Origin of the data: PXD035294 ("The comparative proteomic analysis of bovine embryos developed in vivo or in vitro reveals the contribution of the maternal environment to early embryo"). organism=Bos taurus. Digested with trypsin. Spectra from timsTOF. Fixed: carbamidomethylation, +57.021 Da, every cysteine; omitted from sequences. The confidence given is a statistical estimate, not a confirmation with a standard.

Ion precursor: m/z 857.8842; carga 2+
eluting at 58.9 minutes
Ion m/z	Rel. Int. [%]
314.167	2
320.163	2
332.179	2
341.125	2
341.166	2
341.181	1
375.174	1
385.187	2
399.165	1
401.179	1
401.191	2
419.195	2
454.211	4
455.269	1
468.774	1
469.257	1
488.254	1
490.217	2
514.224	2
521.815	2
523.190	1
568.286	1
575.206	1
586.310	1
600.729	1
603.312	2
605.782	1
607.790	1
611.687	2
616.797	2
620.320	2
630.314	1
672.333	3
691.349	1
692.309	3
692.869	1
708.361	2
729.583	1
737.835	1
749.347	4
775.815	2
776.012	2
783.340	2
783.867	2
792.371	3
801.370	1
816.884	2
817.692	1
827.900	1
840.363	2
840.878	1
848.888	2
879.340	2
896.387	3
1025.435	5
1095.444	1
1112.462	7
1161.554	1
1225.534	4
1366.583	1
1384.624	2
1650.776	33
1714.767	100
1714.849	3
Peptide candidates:
1. MSLSALSEM(+15.99)ARDEMK 85%
2. MSLSALSEMARDEM(+15.99)K 15%
The site of the modification is ambiguous.
Molecular formula: C68H119N19O26S3; Calculated monoisotopic mass: 1713.7736 Da; Precursor mass error: -11.5 ppm; Cleavages seen: 8 of 14; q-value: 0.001; Protein: NACHT, LRR and PYD domains-containing protein 5 (NLRP5, Q647I9); Position in protein: 82-96; Taxon: Bos taurus; Order not shown by the fragments: S2-L3, A10-K15
What each peak is (top candidate): precursor at 1714.767, y9 at 1112.462, y8 at 1025.435, y10 at 1225.534, y6 at 749.347, y12++ at 692.309, y7 at 896.387, b7-H2O at 672.333, y14++ at 792.371, precursor-H2O++ at 848.888, b14-H2O++ at 775.815, y14-NH3++ at 783.867, b4 at 419.195, b4-H2O at 401.191, b6 at 603.312, y9-NH3 at 1095.444, y10-CH4SO at 1161.554, y12-NH3 at 1366.583, b8-H2O at 801.370